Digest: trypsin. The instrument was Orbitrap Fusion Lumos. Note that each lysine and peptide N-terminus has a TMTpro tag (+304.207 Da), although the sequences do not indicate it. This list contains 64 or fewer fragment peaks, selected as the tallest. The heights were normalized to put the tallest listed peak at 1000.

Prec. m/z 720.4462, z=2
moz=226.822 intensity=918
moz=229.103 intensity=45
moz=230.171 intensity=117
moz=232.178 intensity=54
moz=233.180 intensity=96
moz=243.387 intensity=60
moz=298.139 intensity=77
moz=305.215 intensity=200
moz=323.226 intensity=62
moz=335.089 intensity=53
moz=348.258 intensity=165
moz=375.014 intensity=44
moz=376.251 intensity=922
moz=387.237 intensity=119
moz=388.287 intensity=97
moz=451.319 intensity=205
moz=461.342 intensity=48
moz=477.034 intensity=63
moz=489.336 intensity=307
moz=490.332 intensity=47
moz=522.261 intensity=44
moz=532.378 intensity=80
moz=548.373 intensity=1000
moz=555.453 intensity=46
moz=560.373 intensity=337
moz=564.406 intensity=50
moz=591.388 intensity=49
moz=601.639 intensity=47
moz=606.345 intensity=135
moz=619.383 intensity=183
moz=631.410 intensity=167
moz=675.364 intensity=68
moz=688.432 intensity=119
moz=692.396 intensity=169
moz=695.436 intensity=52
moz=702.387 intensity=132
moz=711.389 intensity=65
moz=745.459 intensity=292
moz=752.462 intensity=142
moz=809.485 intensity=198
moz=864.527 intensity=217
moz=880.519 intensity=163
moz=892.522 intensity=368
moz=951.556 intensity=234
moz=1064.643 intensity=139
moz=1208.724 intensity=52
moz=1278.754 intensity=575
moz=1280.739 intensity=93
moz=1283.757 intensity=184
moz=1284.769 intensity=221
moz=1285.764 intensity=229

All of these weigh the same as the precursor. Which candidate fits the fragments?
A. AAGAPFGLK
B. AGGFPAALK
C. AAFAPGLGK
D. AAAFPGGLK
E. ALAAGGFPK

Answer: E
Matched b and y ions per candidate: 4 for A, 4 for B, 3 for C, 4 for D and 15 for E.

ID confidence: 0.99
Identified fragments:
305.215: cleaved tag
348.258: a1+
376.251: b1+
451.319: y1+
461.342: a2+
489.336: b2+
532.378: a3+
548.373: y2+
560.373: b3+
631.410: b4+
688.432: b5+
695.436: y3+
745.459: b6+
752.462: y4+
809.485: y5+
864.527: a7+
880.519: y6+
892.522: b7+
951.556: y7+
1064.643: y8+